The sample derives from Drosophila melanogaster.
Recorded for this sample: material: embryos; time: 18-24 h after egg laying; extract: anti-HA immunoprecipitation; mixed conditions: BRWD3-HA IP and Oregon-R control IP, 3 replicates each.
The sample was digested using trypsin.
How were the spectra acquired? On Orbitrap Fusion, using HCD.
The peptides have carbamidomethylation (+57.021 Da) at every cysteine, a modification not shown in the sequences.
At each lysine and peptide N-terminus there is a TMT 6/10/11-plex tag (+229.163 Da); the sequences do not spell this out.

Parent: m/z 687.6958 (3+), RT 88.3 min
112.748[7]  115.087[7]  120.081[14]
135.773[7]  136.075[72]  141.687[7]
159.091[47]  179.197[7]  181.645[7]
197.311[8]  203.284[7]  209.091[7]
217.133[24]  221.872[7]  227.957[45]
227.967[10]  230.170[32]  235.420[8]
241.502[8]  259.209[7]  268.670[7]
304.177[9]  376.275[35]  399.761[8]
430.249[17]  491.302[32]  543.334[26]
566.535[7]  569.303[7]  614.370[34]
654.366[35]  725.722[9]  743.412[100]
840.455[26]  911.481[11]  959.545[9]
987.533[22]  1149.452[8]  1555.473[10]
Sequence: AEIAEPFYAWYDK
How sure: secure
Chemical formula: C94[13C]8H143N17[15N]2O26 | Theoretical neutral mass: 2060.0661 Da | Matched intensity: 64% | Bond coverage: 9 of 12 | Protein match: 26-29kD-proteinase (CtsK1, Q9V3U6) | Protein positions: 40-52 | Taxon: Drosophila melanogaster | Observed mass: 2060.066 Da | Specificity: one end was not made by the enzyme
Explained peaks: 120.081 = immonium F; 136.075 = immonium Y; 159.091 = immonium W; 230.170 = intact tag; 376.275 = y1; 430.249 = b2; 491.302 = y2; 543.334 = b3; 614.370 = b4; 654.366 = y3; 743.412 = b5; 911.481 = y5; 987.533 = b7